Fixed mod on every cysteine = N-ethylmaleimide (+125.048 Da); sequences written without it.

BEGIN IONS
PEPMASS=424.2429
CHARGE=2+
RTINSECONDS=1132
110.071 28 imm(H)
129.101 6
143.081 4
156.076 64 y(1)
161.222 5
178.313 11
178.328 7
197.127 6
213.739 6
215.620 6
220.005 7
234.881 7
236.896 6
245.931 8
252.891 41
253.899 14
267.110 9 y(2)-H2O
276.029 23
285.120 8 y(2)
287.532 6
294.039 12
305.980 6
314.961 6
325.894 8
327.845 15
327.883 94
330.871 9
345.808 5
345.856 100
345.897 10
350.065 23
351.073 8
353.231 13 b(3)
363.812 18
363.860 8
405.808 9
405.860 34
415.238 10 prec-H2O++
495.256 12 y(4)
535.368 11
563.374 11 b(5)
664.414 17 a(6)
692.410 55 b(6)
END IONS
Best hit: RPVPLEH, favoured
Measured neutral mass: 846.471 Da

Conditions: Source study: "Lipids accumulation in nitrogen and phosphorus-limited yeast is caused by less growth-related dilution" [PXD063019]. The study's record names Yarrowia lipolytica and Rhodotorula toruloides. Sample details: strain: IFO0880; material: cells; method: label-free data-dependent acquisition, Orbitrap Fusion Lumos. Proteins were subjected to digestion with trypsin. Fragmentation method: HCD.